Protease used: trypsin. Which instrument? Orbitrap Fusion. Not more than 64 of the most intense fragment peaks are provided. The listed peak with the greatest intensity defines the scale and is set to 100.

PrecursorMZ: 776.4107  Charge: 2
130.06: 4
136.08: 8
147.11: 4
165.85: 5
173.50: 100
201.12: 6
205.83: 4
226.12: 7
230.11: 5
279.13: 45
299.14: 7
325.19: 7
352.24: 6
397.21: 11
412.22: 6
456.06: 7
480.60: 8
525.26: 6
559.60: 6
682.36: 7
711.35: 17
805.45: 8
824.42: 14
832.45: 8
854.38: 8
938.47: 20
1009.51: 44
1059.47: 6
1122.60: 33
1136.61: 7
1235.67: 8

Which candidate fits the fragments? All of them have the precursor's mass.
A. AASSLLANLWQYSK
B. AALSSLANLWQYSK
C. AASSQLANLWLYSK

The answer is AASSLLANLWQYSK, option A. Matching b and y ions: 10 for A, 8 for B and 4 for C.

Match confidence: 0.99
Interpreted peaks:
* 1009.51 = y8
* 1122.60 = y9
* 938.47 = y7
* 711.35 = y5
* 824.42 = y6
* 397.21 = y3
* 1235.67 = y10
* 136.08 = Y immonium
* 299.14 = b4-H2O
* 525.26 = y4
* 412.22 = b5-H2O
* 201.12 = int(SL)
* 230.11 = b3
* 147.11 = y1